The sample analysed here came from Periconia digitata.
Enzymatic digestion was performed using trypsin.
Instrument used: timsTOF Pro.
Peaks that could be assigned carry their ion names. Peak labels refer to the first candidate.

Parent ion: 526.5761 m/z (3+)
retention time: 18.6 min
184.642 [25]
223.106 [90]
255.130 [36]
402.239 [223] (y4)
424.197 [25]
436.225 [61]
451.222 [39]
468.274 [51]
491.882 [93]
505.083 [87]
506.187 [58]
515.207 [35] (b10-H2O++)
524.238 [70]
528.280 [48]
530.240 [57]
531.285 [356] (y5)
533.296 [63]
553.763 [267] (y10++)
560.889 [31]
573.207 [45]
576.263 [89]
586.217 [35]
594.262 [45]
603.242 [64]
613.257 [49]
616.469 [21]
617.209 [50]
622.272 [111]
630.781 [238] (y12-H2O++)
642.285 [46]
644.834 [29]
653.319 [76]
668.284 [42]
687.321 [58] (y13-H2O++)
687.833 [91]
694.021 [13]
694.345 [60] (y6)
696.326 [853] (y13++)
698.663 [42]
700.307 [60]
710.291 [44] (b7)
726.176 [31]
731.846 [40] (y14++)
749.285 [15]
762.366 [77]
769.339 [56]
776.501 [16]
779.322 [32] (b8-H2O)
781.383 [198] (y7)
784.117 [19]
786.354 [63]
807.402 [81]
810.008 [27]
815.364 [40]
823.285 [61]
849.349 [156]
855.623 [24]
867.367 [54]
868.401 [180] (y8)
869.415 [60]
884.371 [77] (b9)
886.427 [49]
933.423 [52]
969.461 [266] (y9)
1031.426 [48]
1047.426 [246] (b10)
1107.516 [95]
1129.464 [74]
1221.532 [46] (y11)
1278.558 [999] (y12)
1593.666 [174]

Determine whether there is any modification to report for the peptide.
No, there is none to report.

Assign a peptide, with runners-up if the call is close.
{"DALGDHTSSYEGLGR": "99%"}

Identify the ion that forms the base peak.
The peak at m/z 1278.558 is the ion y12, which here means the last 12 residues (GDHTSSYEGLGR), charge 1+.

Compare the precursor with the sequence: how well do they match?
With a calculated m/z of 526.5779, the error comes to -3.4 ppm.

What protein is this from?
Magnesium transporter (PDIGIT_LOCUS1390, A0A9W4U2S4), residues 154 to 168.

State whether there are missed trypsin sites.
There are none.